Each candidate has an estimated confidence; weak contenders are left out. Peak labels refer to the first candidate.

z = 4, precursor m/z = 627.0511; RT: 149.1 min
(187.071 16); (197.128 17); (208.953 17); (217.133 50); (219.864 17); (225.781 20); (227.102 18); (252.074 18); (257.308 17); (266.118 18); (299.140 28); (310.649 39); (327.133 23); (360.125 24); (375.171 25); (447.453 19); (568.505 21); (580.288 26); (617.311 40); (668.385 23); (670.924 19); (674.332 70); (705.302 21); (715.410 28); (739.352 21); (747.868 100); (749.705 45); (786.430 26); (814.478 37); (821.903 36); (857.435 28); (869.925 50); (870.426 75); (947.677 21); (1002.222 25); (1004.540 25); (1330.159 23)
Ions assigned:
857.435 y6
617.311 y9²⁺ +GYR
674.332 y10²⁺ +N
747.868 y11²⁺ +F
869.925 y13²⁺ +PF
580.288 y13³⁺
749.705 y18³⁺
739.352 y11-NH3²⁺
375.171 b7-H2O²⁺
870.426 y13²⁺+i
Call: EEGGRHTPFFNGYRPQFYFR
Posterior probability: 0.90
Other contenders: none
Modifications: none
Theoretical neutral mass: 2504.1774 Da
Error: -0.8 ppm
Matched intensity: 43%

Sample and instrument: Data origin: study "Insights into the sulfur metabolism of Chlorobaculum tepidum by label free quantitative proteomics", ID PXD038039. Sample: Chlorobaculum tepidum TLS. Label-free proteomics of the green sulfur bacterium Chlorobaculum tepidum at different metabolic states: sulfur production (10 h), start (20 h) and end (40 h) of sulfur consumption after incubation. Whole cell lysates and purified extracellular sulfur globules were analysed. Sample details: material: whole cell lysate; time: 40 hours post incubation. The sample was digested using trypsin. These are HCD spectra.